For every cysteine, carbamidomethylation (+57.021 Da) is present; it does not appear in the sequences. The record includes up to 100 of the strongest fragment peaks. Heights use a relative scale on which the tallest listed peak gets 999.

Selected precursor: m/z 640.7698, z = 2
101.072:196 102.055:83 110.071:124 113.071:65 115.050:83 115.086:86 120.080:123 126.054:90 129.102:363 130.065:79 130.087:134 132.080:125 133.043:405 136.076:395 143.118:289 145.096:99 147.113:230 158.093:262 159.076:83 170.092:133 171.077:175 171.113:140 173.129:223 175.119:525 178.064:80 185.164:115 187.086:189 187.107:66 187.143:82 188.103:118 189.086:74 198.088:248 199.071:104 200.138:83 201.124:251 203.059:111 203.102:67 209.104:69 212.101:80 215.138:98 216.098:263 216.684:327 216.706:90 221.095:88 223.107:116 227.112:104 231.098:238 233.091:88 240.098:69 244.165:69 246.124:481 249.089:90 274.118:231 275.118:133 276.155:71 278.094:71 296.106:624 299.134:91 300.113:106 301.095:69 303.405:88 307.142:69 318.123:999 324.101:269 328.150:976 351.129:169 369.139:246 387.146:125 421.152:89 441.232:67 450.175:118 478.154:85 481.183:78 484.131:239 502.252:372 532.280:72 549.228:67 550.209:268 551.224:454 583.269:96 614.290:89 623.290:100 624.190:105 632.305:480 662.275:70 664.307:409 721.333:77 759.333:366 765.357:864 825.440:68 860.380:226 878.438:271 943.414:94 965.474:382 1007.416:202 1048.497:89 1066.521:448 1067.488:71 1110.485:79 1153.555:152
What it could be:
#1 SWM(+15.99)TPCPEEK, 0.90
Modifications: oxidation on M3
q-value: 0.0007
Protein: Phosphatidylinositol-glycan-specific phospholipase D (Gpld1, O70362)
Location: 774-783
Annotated peaks: immonium E at 102.06, y1-H2O at 129.10, y1-NH3 at 130.09, immonium C(cam) at 133.04, y1 at 147.11, a2 at 246.12, b2 at 274.12, y2 at 276.16, b3 at 421.15, y4 at 502.25, y5 at 662.28, y6 at 759.33, y7 at 860.38, y8-CH4SO at 943.41, y8 at 1007.42
Probably mixed in: QSTSLTLTCDR, charge 2, m/z 641.31; its peaks: y1 at 175.12, b2 at 216.10, y3 at 450.18, y4 at 551.22, y5 at 664.31, y6 at 765.36, y7 at 878.44, y8 at 965.47, y9 at 1066.52, y10 at 1153.56

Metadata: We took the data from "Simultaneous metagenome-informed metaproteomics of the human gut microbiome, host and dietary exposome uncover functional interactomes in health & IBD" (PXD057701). Organisms in this study: Homo sapiens and Mus musculus. Cleavage enzyme: trypsin. Acquired with HCD fragmentation.